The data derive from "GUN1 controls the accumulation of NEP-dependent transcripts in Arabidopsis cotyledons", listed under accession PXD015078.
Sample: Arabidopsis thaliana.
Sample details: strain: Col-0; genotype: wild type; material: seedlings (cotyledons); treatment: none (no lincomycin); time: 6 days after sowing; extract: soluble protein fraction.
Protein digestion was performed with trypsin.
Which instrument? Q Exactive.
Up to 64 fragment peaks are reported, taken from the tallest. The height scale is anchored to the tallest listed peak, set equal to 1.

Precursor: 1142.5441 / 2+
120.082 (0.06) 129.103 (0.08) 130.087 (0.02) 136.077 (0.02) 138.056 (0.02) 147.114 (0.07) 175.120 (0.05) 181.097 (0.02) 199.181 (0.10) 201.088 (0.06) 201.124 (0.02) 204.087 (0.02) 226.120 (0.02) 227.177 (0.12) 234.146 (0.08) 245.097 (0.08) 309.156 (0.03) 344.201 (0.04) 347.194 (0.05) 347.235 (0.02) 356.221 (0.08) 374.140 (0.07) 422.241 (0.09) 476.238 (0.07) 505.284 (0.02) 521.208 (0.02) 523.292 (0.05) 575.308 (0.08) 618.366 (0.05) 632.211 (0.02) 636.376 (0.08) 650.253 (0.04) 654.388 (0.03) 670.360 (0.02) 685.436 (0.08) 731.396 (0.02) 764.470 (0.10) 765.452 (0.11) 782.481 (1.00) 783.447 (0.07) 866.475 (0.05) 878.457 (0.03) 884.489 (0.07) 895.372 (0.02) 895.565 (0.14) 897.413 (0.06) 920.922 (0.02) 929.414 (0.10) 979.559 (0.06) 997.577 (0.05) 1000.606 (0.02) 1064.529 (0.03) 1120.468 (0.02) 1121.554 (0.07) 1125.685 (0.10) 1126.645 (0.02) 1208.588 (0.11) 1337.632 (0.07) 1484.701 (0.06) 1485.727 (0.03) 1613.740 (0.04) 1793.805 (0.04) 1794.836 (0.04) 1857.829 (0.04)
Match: LLEAPM(+15.99)EFESGGEFGVVEAEK - very strong, 99%
PTMs: oxidation on M6
Formula: C101H154N22O36S
Monoisotopic mass: 2283.0617 Da
Precursor mass error: +5.2 ppm
Explained intensity: 33%
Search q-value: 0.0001
Order not fixed by the main ion series: P5-M6, G12-E13, G15-V16, A19-E20
What each peak is: 120.082: immonium F; 129.103: y1-H2O; 130.087: y1-NH3; 147.114: y1; 199.181: a2; 227.177: b2; 347.194: y3; 356.221: b3; 374.140: int PM(+15.99)E; 476.238: y4; 521.208: int PM(+15.99)EF; 575.308: y5; 650.253: int PM(+15.99)EFE; 731.396: y7; 878.457: y8; 929.414: y17 2+; 1064.529: y10; 1121.554: y11; 1208.588: y12; 1337.632: y13; 1484.701: y14; 1613.740: y15; 1857.829: y17